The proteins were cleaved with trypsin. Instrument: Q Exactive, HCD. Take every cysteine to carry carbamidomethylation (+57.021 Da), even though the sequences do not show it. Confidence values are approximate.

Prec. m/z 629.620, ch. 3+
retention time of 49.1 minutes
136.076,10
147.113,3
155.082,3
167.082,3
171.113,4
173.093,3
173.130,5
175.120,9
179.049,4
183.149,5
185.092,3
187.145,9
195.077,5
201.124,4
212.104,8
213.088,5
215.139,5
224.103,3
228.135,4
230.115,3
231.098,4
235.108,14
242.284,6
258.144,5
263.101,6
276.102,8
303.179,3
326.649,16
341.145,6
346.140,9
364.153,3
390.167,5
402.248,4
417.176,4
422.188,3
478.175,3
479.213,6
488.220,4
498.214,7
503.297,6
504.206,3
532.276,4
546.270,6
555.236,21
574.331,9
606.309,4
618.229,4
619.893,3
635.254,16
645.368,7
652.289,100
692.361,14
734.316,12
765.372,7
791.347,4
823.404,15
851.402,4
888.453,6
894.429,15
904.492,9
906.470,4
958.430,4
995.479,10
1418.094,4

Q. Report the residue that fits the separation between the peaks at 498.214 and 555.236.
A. Delta = 57.022; match: glycine (G) (residue mass 57.021).

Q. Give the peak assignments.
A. 652.289 y5; 555.236 y4; 635.254 b5; 326.649 y5++; 894.429 y7; 734.316 b6; 995.479 y8; 136.076 Y immonium; 175.120 y1; 212.104 b2; 765.372 y6; 498.214 y3; 341.145 b3; 195.077 b2-NH3; 213.088 internal TE-H2O; 390.167 internal PEY; 258.144 internal VGT; 231.098 internal TE; 791.347 b7; 618.229 b5-NH3; 155.082 internal PG; 504.206 b4; 478.175 internal PGYC

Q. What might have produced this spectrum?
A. NPEYMVGTTELPGYCR (confidence 0.99)

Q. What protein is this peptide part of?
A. Probable prolyl 4-hydroxylase 4 (P4H4, Q8LAN3, Arabidopsis thaliana), residues 277 to 292 (other genes whose proteins hold it: 1).

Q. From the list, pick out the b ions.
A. b2, b3, b4, b5, b6 and b7.

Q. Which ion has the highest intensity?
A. It is y5 at m/z 652.289: the last 5 residues (PGYCR), charge 1+.